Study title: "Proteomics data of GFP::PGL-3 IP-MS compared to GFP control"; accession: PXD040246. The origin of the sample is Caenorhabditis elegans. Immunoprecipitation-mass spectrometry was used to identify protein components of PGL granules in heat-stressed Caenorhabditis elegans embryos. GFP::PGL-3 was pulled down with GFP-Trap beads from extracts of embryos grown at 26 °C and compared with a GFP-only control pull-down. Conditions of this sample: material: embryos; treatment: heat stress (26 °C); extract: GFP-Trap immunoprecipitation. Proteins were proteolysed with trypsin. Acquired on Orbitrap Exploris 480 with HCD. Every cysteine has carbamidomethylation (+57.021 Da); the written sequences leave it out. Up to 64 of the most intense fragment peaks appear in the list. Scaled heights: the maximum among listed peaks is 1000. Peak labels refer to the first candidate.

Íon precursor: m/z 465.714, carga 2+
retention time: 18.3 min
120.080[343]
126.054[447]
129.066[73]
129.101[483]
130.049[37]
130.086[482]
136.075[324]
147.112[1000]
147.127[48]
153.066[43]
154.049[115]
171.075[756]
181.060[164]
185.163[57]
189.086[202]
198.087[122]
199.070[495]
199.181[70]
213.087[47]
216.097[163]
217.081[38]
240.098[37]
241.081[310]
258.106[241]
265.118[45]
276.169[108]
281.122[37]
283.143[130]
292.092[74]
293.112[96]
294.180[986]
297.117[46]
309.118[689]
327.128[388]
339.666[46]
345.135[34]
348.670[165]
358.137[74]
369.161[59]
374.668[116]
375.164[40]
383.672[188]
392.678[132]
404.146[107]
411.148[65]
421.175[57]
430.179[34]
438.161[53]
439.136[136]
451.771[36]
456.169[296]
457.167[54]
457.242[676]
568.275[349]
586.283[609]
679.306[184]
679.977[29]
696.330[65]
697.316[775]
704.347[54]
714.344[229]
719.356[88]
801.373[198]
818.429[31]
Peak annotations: [(147.112, "y1"), (294.180, "y2"), (457.242, "y3"), (586.283, "y4"), (714.344, "y5"), (801.373, "y6"), (217.081, "b2"), (345.135, "b3"), (129.101, "y1-H2O"), (130.086, "y1-NH3"), (276.169, "y2-H2O"), (568.275, "y4-H2O"), (696.330, "y5-H2O"), (697.316, "y5-NH3"), (348.670, "y5-H2O^2+"), (392.678, "y6-NH3^2+"), (199.070, "b2-H2O"), (327.128, "b3-H2O"), (456.169, "b4-H2O"), (189.086, "a2"), (198.087, "internal-SQ-H2O"), (216.097, "internal-SQ"), (240.098, "internal-QE-H2O"), (258.106, "internal-QE"), (265.118, "internal-EY-CO"), (293.112, "internal-EY"), (120.080, "F immonium"), (136.075, "Y immonium")]
Best candidate: ESQEYFK
Match confidence: 99%
Calculated monoisotopic mass: 929.4131 Da | Intensity explained: 66% | Bonds covered: 6 of 6 | Protein: Peroxiredoxin prdx-2 (prdx-2, A0A0K3AUJ9) | Residues: 193-199 | Protein's organism: Caenorhabditis elegans